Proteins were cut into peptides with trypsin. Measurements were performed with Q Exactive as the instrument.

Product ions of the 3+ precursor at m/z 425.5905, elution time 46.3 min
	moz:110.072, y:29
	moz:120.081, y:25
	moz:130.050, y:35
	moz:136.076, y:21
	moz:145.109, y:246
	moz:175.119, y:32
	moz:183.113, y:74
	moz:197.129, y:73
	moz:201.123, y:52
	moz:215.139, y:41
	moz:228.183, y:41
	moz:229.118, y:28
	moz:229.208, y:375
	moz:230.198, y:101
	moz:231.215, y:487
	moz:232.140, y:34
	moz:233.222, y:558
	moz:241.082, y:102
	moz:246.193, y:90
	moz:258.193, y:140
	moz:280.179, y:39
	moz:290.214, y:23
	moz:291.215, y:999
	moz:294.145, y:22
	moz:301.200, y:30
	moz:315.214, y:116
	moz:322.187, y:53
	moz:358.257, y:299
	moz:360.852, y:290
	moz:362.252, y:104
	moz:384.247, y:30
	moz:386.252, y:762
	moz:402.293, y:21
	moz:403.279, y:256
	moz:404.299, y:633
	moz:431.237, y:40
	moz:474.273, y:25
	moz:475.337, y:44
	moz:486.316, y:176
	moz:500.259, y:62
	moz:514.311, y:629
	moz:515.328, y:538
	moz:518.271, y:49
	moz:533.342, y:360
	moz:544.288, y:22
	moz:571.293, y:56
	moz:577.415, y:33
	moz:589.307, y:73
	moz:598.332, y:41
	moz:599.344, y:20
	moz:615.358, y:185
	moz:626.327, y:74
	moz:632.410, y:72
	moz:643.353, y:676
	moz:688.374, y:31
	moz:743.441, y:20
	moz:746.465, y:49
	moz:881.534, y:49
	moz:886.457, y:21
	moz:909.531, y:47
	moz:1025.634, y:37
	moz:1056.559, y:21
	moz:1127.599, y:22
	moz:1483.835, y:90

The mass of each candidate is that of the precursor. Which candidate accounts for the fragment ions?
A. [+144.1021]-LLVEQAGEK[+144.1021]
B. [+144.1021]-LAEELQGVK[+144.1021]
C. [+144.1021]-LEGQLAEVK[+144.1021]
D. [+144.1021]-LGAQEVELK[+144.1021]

D, which is [+144.1021]-LGAQEVELK[+144.1021]. Counting the matched b and y ions gives 2 for A, 2 for B, 2 for C and 9 for D.

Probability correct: 99%
Fragment matches:
m/z 145.109: intact tag
m/z 201.123: int(EV-CO)
m/z 229.118: int(EV)
m/z 230.198: a1
m/z 258.193: b1
m/z 291.215: y1
m/z 315.214: b2
m/z 358.257: a3
m/z 386.252: b3
m/z 404.299: y2
m/z 486.316: a4
m/z 514.311: b4
m/z 515.328: y3-H2O
m/z 533.342: y3
m/z 615.358: a5
m/z 626.327: b5-NH3
m/z 632.410: y4
m/z 643.353: b5
m/z 743.441: y5-H2O
Likely interfering peptide: [+144.1021]-SAGASAVLLAK[+144.1021]/3 at m/z 425.93, with y2 362.252, b4 431.237, y3 475.337, b5 518.271, b6 589.307, b7 688.374